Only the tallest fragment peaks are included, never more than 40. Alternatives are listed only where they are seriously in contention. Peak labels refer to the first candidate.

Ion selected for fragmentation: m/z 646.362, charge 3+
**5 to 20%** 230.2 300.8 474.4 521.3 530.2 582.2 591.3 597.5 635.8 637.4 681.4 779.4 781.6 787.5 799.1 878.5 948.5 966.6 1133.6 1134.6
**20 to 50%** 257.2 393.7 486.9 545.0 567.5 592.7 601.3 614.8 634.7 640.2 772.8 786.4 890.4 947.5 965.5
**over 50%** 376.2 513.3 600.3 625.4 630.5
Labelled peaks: 376.2 is y1, 513.3 is y2, 257.2 is y2++, 600.3 is y3, 300.8 is y3++, 786.4 is y4, 393.7 is y4++, 486.9 is y5++, 530.2 is y6++, 772.8 is y11++, 591.3 is b3, 779.4 is b5, 878.5 is b6, 965.5 is b7, 781.6 is b11++, 582.2 is y3-H2O, 521.3 is y6-H2O++, 947.5 is b7-H2O, 474.4 is b7-H2O++, 567.5 is b8-H2O++, 614.8 is y8-NH3++ or y8-H2O++, 601.3 is y3 isotope, 787.5 is y4 isotope, 948.5 is b7-H2O isotope, 966.6 is b7 isotope
Match: (tmt)-YVVTSVSWWSHK(tmt)
Reliability: 99%
Intensity explained: 64%
Taxon: Homo sapiens
Observed mass: 1936.064 Da

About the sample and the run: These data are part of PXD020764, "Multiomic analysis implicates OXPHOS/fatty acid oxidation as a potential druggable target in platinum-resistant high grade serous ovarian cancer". Organism of origin: Homo sapiens. Conditions of this sample: material: cells; health: high grade serous ovarian cancer; extract: acetyl-lysine peptide enrichment (acetylome); multiplexed conditions: cell line pairs (platinum-sensitive and resistant), carboplatin 8 h, 24 h or vehicle, plus bridge channel. The proteins had been digested by trypsin. The instrument in this experiment was Orbitrap Fusion; ions were fragmented by CID. Fragment tolerance: 0.5 m/z.